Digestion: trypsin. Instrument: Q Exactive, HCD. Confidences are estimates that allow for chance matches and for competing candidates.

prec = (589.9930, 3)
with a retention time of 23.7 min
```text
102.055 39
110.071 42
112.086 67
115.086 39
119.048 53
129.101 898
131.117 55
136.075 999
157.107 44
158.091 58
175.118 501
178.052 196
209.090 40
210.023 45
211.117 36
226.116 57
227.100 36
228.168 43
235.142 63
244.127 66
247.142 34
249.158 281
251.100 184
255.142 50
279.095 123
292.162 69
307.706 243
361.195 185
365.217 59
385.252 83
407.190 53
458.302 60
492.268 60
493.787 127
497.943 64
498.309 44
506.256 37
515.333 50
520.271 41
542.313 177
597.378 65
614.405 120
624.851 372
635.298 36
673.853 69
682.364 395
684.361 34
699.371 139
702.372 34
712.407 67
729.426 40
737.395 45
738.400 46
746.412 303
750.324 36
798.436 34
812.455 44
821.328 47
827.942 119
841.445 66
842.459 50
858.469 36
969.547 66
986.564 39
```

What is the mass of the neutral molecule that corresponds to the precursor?
Applying (m/z − 1.00728) × 3 yields 1766.957 Da.

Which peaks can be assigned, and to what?
y1	175.118
y4	515.333
y5	614.405
y5(2+)	307.706
y6	729.426
y6(2+)	365.217
y7	858.469
y8	986.564
y8(2+)	493.787
y10(2+)	624.851
y11(2+)	682.364
y12(2+)	746.412
y12(3+)	497.943
y13(2+)	827.942
b4	520.271
y1-18	157.107
y1-17	158.091
y4-17	498.309
y5-17	597.378
y6-17	712.407
y7-17	841.445
y8-17	969.547
y11-17(2+)	673.853
a2	249.158
internal-VK	228.168
internal-KD	244.127
internal-DY-28	251.100
internal-DY	279.095
internal-YK	292.162
internal-YKD	407.190
internal-KDYV	506.256
imm. E	102.055
imm. R-17	112.086
imm. Y	136.075

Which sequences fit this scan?
LYKDYVKEDVAIRR (confidence 99%)